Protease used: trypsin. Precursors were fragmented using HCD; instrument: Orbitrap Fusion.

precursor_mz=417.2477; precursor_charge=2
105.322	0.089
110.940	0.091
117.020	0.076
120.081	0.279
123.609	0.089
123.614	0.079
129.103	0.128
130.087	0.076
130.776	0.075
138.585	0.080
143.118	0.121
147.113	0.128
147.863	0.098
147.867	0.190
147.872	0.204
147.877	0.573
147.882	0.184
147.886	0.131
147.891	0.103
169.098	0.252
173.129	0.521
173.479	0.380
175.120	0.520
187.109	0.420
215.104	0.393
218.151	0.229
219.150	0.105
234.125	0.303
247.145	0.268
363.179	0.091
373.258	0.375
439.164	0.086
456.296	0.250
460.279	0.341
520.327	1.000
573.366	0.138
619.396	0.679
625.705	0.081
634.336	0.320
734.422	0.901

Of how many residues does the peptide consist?
It has 7 residues.

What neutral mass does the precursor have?
Evaluating 2 × (m/z − 1.00728) gives 832.481 Da.

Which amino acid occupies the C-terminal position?
Arginine (R)

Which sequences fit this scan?
VDVFVVR
Certainty: 0.98
Other candidates: none close

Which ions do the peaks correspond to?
{"F immonium": 120.081, "y1": 175.120, "a2": 187.109, "b2": 215.104, "internal-VF-CO": 219.150, "internal-VF": 247.145, "y3": 373.258, "y4": 520.327, "y5": 619.396, "y6": 734.422}

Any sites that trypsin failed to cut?
None were missed.